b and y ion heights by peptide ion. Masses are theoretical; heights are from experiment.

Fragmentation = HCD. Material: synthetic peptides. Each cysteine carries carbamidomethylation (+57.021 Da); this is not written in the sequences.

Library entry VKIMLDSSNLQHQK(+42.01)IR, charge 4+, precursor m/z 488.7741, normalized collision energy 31
175.119 / 22 (y(1)), 228.171 / 19 (b(2)), 288.203 / 11 (y(2)), 341.255 / 10 (b(3)), 362.217 / 41 (y(5)++)
458.309 / 35 (y(3)), 472.295 / 26 (b(4)), 482.788 / 31 (y(7)++), 539.809 / 52 (y(8)++), 583.325 / 63 (y(9)++)
586.367 / 69 (y(4)), 618.340 / 40 (y(15)+++), 626.841 / 100 (y(10)++), 684.355 / 66 (y(11)++), 700.406 / 7 (b(6))
723.426 / 90 (y(5)), 740.897 / 21 (y(12)++), 787.438 / 8 (b(7)), 806.417 / 19 (y(13)++), 851.485 / 45 (y(6))

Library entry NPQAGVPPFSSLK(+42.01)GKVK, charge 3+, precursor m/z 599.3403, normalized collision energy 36
147.113 / 10 (y(1)), 212.103 / 3 (b(2)), 246.181 / 7 (y(2)), 340.162 / 6 (b(3)), 401.263 / 1 (y(7)++)
411.199 / 7 (b(4)), 431.298 / 12 (y(4)), 444.779 / 3 (y(8)++), 468.220 / 7 (b(5)), 566.840 / 14 (y(10)++)
567.289 / 32 (b(6)), 601.403 / 14 (y(5)), 615.366 / 100 (y(11)++), 714.487 / 7 (y(6)), 801.519 / 13 (y(7))
888.551 / 26 (y(8)), 1035.620 / 12 (y(9)), 1132.672 / 19 (y(10)), 1229.725 / 12 (y(11))

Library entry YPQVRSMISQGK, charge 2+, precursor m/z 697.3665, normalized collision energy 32
147.113 / 35 (y(1)), 204.134 / 61 (y(2)), 261.123 / 10 (b(2)), 332.193 / 10 (y(3)), 419.225 / 32 (y(4))
488.250 / 14 (b(4)), 595.803 / 11 (b(10)++), 615.835 / 100 (y(11)++), 624.314 / 14 (b(11)++), 731.383 / 7 (b(6))
862.424 / 20 (b(7)), 906.483 / 11 (y(8)), 975.508 / 39 (b(8)), 1005.551 / 10 (y(9)), 1062.540 / 24 (b(9))
1133.609 / 20 (y(10)), 1190.599 / 28 (b(10)), 1247.620 / 18 (b(11))

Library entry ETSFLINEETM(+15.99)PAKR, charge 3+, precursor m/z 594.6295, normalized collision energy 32
175.119 / 25 (y(1)), 231.098 / 15 (b(2)), 236.156 / 4 (y(4)++), 303.214 / 5 (y(2)), 309.673 / 1 (y(5)++)
360.197 / 5 (y(6)++), 374.251 / 3 (y(3)), 424.718 / 6 (y(7)++), 465.198 / 2 (b(4)), 471.304 / 70 (y(4))
489.240 / 18 (y(8)++), 546.261 / 93 (y(9)++), 578.282 / 3 (b(5)), 602.803 / 100 (y(10)++), 618.339 / 20 (y(5))
659.345 / 60 (y(11)++), 719.387 / 35 (y(6)), 732.879 / 13 (y(12)++), 776.395 / 20 (y(13)++), 826.919 / 2 (y(14)++)
848.429 / 29 (y(7)), 934.452 / 1 (b(8)), 977.472 / 22 (y(8)), 1091.515 / 37 (y(9)), 1204.599 / 7 (y(10))
1317.683 / 1 (y(11))

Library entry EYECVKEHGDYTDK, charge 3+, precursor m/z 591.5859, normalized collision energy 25
147.113 / 21 (y(1)), 262.140 / 6 (y(2)), 293.113 / 16 (b(2)), 363.187 / 2 (y(3)), 418.183 / 10 (y(7)++)
422.156 / 2 (b(3)), 482.704 / 3 (y(8)++), 526.251 / 12 (y(4)), 538.229 / 7 (b(8)++), 546.751 / 37 (y(9)++)
566.740 / 1 (b(9)++), 596.286 / 21 (y(10)++), 624.253 / 5 (b(10)++), 641.278 / 4 (y(5)), 676.301 / 56 (y(11)++)
698.299 / 27 (y(6)), 740.822 / 100 (y(12)++), 813.822 / 22 (b(13)++), 822.354 / 15 (y(13)++), 835.358 / 6 (y(7))
964.401 / 4 (y(8)), 1092.496 / 1 (y(9))

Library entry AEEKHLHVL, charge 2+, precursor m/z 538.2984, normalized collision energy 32
132.102 / 7 (y(1)), 201.087 / 60 (b(2)), 231.170 / 38 (y(2)), 330.130 / 11 (b(3)), 368.229 / 40 (y(3))
423.217 / 100 (b(7)++), 438.259 / 20 (y(7)++), 472.751 / 68 (b(8)++), 481.313 / 11 (y(4)), 502.780 / 9 (y(8)++)
618.372 / 27 (y(5)), 708.367 / 38 (b(6)), 746.467 / 17 (y(6)), 845.426 / 41 (b(7)), 875.510 / 23 (y(7))

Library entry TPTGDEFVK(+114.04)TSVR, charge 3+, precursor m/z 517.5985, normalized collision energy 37
175.119 / 19 (y(1)), 199.108 / 16 (b(2)), 274.187 / 6 (y(2)), 300.155 / 2 (b(3)), 352.706 / 6 (y(5)++)
361.219 / 30 (y(3)), 402.240 / 3 (y(6)++), 462.267 / 100 (y(4)), 472.204 / 10 (b(5)), 475.775 / 1 (y(7)++)
601.246 / 16 (b(6)), 704.405 / 68 (y(5)), 748.315 / 8 (b(7)), 803.473 / 21 (y(6)), 847.383 / 2 (b(8))
950.542 / 9 (y(7)), 1079.584 / 3 (y(8)), 1194.611 / 2 (y(9)), 1251.633 / 2 (y(10)), 1352.680 / 1 (y(11))

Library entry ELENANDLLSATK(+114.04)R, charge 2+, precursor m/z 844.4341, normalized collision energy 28
175.119 / 13 (y(1)), 243.134 / 17 (b(2)), 372.177 / 8 (b(3)), 417.257 / 8 (y(2)), 486.219 / 4 (b(4))
518.305 / 22 (y(3)), 557.257 / 12 (b(5)), 589.342 / 29 (y(4)), 601.828 / 4 (y(10)++), 658.849 / 9 (y(11)++)
671.299 / 2 (b(6)), 676.374 / 100 (y(5)), 723.371 / 12 (y(12)++), 786.326 / 8 (b(7)), 789.458 / 69 (y(6))
899.411 / 7 (b(8)), 902.542 / 40 (y(7)), 1012.495 / 4 (b(9)), 1017.569 / 36 (y(8)), 1131.612 / 71 (y(9))
1202.649 / 32 (y(10)), 1316.692 / 27 (y(11)), 1445.734 / 12 (y(12))

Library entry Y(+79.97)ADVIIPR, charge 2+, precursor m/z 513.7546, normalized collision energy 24
175.119 / 6 (y(1)), 272.172 / 100 (y(2)), 315.074 / 64 (b(2)), 385.256 / 81 (y(3)), 430.101 / 31 (b(3))
498.340 / 82 (y(4)), 529.169 / 41 (b(4)), 597.408 / 32 (y(5)), 642.253 / 35 (b(5)), 712.435 / 49 (y(6))
755.338 / 15 (b(6)), 783.472 / 6 (y(7))

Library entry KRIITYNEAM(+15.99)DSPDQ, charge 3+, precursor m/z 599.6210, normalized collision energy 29
147.076 / 100 (y(1)), 256.189 / 1 (b(4)++), 262.103 / 32 (y(2)), 285.203 / 3 (b(2)), 359.156 / 70 (y(3))
388.245 / 1 (b(6)++), 398.287 / 2 (b(3)), 445.266 / 3 (b(7)++), 446.188 / 4 (y(4)), 509.788 / 11 (b(8)++)
511.371 / 16 (b(4)), 545.306 / 21 (b(9)++), 612.419 / 5 (b(5)), 618.824 / 19 (b(10)++), 676.337 / 47 (b(11)++)
719.853 / 71 (b(12)++), 768.380 / 6 (b(13)++), 775.482 / 7 (b(6)), 825.893 / 50 (b(14)++), 889.525 / 7 (b(7))
1018.568 / 9 (b(8)), 1089.605 / 11 (b(9)), 1236.641 / 2 (b(10)), 1351.667 / 1 (b(11))

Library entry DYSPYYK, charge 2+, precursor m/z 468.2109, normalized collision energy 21
147.113 / 4 (y(1)), 279.098 / 38 (b(2)), 285.650 / 2 (y(4)++), 310.176 / 6 (y(2)), 329.166 / 3 (y(5)++)
366.130 / 11 (b(3)), 410.697 / 2 (y(6)++), 473.239 / 4 (y(3)), 570.292 / 40 (y(4)), 657.324 / 100 (y(5))